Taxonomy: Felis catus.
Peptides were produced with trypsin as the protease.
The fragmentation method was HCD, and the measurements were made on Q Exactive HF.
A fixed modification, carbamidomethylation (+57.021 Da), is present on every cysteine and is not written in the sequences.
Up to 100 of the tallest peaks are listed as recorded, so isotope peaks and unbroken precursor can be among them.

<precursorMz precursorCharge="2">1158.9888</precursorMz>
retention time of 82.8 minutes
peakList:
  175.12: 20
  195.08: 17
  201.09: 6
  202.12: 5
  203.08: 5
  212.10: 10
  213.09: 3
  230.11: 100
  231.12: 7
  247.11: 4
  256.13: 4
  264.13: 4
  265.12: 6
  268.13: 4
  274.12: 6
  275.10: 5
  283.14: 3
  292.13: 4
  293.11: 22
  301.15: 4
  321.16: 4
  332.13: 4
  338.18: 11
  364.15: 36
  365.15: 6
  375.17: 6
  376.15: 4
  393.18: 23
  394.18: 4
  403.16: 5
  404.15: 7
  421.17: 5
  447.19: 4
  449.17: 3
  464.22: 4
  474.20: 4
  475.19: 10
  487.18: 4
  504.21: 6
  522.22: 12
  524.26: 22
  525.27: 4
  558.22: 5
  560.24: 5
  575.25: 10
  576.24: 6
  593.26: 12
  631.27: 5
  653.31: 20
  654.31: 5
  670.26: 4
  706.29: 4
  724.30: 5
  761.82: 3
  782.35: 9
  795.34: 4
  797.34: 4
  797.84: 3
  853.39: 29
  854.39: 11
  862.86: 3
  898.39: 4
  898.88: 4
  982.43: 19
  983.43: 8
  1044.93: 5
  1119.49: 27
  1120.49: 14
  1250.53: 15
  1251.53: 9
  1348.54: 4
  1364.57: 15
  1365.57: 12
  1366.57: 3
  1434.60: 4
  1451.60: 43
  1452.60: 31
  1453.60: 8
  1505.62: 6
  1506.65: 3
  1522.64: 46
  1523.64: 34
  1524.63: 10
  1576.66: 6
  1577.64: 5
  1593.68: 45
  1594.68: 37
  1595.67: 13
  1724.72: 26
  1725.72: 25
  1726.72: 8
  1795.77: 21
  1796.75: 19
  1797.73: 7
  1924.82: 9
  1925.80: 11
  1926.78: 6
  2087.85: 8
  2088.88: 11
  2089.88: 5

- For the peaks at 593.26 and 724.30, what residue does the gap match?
  The gap equals 131.04 and corresponds to methionine (M), which has a residue mass of 131.04.

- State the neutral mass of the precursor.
  2315.963 Da = 2 × (m/z − 1.00728).

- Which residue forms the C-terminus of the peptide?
  That is arginine (R).

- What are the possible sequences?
  TQYEAMAASNMHEAEEWYR [near certain]

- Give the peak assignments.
  - y1, 175.12
- y2, 338.18
- y3, 524.26
- y4, 653.31
- y5, 782.35
- y6, 853.39
- y7, 982.43
- y8, 1119.49
- y9, 1250.53
- y10, 1364.57
- y11, 1451.60
- y12, 1522.64
- y12++, 761.82
- y13, 1593.68
- y13++, 797.34
- y14, 1724.72
- y14++, 862.86
- y15, 1795.77
- y15++, 898.39
- y16, 1924.82
- y17, 2087.85
- b2, 230.11
- b3, 393.18
- b4, 522.22
- b5, 593.26
- b6, 724.30
- b7, 795.34
- y2-NH3, 321.16
- y12-NH3, 1505.62
- y13-NH3, 1576.66
- b2-H2O, 212.10
- b2-NH3, 213.09
- b3-H2O, 375.17
- b3-NH3, 376.15
- b4-H2O, 504.21
- b5-H2O, 575.25
- b5-NH3, 576.24
- b6-H2O, 706.29
- a2, 202.12
- internal-EA, 201.09
- internal-AM, 203.08
- internal-QY-CO, 264.13
- internal-YE-CO, 265.12
- internal-AMA, 274.12
- internal-YE-H2O, 275.10
- internal-QY, 292.13
- internal-YE, 293.11
- internal-EAM, 332.13
- internal-YEA, 364.15
- internal-EAMA, 403.16
- internal-QYE, 421.17
- b2 13C, 231.12
- internal-YEA 13C, 365.15
- b3 13C, 394.18
- y3 13C, 525.27
- y4 13C, 654.31
- y13++ 13C, 797.84
- y6 13C, 854.39
- y15++ 13C, 898.88
- y7 13C, 983.43
- y8 13C, 1120.49
- y9 13C, 1251.53
- y10 13C, 1365.57
- y10 13C2, 1366.57
- y11 13C, 1452.60
- y11 13C2, 1453.60
- y12 13C, 1523.64
- y12 13C2, 1524.63
- y13 13C, 1594.68
- y13 13C2, 1595.67
- y14 13C, 1725.72
- y14 13C2, 1726.72
- y15 13C, 1796.75

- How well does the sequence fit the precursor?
  The theoretical value, m/z 1158.9861, yields a relative error of +2.4 ppm.

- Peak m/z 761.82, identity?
  m/z 761.82 is y12++: the last 12 residues (ASNMHEAEEWYR), charge 2+.

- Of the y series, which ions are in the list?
  y1, y2, y3, y4, y5, y6, y7, y8, y9, y10, y11, y12, y13, y14, y15, y16 and y17.

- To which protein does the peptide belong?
  Glial fibrillary acidic protein (GFAP, A0ABI7WV05), residues 240 to 258.